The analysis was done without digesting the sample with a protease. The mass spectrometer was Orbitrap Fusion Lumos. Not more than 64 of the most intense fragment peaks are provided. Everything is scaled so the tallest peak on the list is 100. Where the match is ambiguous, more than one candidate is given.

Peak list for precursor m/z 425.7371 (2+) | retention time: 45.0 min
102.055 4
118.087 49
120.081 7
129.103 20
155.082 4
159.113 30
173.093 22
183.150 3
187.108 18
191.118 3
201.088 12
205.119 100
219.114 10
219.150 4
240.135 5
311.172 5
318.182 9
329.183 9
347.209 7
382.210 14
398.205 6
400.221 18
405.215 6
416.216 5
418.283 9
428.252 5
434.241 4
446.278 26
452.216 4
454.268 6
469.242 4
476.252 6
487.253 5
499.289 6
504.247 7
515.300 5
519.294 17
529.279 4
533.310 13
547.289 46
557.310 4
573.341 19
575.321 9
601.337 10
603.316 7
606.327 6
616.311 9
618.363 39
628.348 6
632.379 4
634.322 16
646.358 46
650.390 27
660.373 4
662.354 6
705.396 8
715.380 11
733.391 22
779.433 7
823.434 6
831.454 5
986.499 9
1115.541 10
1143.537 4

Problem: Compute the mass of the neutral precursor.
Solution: 849.460 Da, which is the difference m/z − 1.00728 multiplied by 2.

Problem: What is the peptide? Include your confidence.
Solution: AEKAFVSV, probability 0.99

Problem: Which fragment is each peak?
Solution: 118.087 y1 | 205.119 y2 | 650.390 y6 | 779.433 y7 | 201.088 b2 | 329.183 b3 | 400.221 b4 | 547.289 b5 | 646.358 b6 | 733.391 b7 | 187.108 y2-H2O | 632.379 y6-H2O | 311.172 b3-H2O | 382.210 b4-H2O | 529.279 b5-H2O | 628.348 b6-H2O | 715.380 b7-H2O | 173.093 a2 | 519.294 a5 | 618.363 a6 | 705.396 a7 | 191.118 internal-AF-CO | 219.114 internal-AF | 318.182 internal-AFV | 347.209 internal-KAF | 405.215 internal-AFVS | 446.278 internal-KAFV | 476.252 internal-EKAF | 102.055 imm(E) | 120.081 imm(F)

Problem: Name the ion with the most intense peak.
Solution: The peak at m/z 205.119 belongs to y2, i.e. the last 2 residues (SV), charge 1+.

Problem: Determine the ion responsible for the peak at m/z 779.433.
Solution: m/z 779.433: y7, the last 7 residues (EKAFVSV), charge 1+.

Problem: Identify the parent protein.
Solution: ATP-binding cassette sub-family C member 3 (ABCC3, O15438), residues 565 to 572.